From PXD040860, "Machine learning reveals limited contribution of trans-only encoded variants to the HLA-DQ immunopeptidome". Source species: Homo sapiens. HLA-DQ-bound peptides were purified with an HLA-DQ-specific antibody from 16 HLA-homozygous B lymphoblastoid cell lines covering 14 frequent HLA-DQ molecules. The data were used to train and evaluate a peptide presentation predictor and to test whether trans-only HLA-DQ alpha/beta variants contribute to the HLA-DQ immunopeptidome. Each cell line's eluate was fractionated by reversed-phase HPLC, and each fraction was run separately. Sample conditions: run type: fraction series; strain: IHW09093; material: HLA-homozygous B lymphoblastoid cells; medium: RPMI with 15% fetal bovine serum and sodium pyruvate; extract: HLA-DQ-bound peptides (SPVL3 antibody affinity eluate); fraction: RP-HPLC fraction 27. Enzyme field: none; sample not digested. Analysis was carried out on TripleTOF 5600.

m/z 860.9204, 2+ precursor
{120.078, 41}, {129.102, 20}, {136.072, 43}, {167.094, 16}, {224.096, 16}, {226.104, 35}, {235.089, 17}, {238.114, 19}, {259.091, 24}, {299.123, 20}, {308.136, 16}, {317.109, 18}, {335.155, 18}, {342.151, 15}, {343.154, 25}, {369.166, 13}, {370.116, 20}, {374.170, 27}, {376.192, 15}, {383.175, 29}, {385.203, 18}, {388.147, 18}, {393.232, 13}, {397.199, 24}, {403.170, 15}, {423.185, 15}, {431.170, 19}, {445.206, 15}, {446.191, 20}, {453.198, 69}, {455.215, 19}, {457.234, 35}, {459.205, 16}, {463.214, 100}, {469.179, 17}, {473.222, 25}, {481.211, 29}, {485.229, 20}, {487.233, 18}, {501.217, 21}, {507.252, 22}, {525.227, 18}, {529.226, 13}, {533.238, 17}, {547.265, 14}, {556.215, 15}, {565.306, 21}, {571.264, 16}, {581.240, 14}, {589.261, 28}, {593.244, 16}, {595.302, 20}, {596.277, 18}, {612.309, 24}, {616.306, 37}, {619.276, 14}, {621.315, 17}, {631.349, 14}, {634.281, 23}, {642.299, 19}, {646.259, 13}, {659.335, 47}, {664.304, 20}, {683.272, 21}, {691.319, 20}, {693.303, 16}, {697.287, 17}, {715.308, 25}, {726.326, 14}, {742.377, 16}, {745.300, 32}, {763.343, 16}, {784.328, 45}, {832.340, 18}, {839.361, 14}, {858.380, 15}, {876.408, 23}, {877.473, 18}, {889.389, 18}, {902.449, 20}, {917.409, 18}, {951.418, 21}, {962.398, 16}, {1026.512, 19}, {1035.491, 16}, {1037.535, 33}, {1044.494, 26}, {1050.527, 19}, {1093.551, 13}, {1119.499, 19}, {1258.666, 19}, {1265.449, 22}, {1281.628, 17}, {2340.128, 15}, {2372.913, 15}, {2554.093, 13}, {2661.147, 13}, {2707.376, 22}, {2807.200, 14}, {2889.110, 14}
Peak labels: imm F (120.078) | b2 (259.091) | b3-H2O (370.116) | b3 (388.147) | y4-H2O (445.206) | y4 (463.214) | b4-H2O (469.179) | y6 (659.335) | b6-H2O (745.300) | b6 (763.343) | b7-H2O (858.380) | b7 (876.408) | b9-H2O (1044.494) | b11 (1258.666)
Peptide matches:
1) EEEVEFISVPVPEFA (prob. 90%)
Modifications: none; Precursor error: +1.1 ppm; Explained intensity: 19%; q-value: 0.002; Protein: Integral membrane protein 2B (ITM2B, Q9Y287); Species: Homo sapiens; Order not fixed by the main ion series: V4-F6, S8-V9, P10-V11, P12-A15